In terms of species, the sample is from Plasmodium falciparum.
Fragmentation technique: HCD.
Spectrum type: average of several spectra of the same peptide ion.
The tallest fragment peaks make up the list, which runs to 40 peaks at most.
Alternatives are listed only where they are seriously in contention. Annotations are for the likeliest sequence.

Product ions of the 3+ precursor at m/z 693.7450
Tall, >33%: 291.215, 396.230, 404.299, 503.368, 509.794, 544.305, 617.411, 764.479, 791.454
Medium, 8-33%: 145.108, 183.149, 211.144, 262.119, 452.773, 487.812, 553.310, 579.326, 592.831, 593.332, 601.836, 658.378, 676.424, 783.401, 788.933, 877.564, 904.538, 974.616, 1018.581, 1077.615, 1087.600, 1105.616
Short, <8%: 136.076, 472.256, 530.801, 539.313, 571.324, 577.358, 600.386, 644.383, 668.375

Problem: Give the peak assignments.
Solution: {"y(1) +K(itraq4)": 291.215, "y(2) +L": 404.299, "y(3) +V": 503.368, "y(4) +N": 617.411, "y(5) +F": 764.479, "y(6) +L": 877.564, "y(7) +P": 974.616, "y(7)²⁺": 487.812, "b(3) +(itraq4)-RYL": 577.358, "b(4) +V": 676.424, "b(5) +D": 791.454, "b(5)²⁺": 396.230, "b(6) +L": 904.538, "b(6)²⁺": 452.773, "b(7) +N": 1018.581, "b(7)²⁺": 509.794, "b(8) +S": 1105.616, "b(8)²⁺": 553.310, "b(9)²⁺ +P": 601.836, "b(10)²⁺ +L": 658.378, "b(12)²⁺ +FN": 788.933, "y(4)-NH3": 600.386, "b(8)-H2O": 1087.600, "b(8)-H2O²⁺": 544.305, "b(9)-H2O²⁺": 592.831, "a(8)": 1077.615, "internal PL-CO": 183.149, "internal PL": 211.144, "internal FN": 262.119, "internal PLFN": 472.256, "internal PLFNV": 571.324, "Imm-Y": 136.076, "tag ion": 145.108, "b(9)-H2O²⁺ M+1": 593.332}

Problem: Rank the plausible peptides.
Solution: (itraq4)-RYLVDLNSPLFNVLK(itraq4) - 99%

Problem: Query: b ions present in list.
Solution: b3, b4, b5, b6, b7, b8, b9, b10 and b12.

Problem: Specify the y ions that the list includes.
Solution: y1, y2, y3, y4, y5, y6 and y7.

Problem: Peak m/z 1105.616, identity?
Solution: The signal at m/z 1105.616 corresponds to b(8), namely the first 8 residues (RYLVDLNS), charge 1+.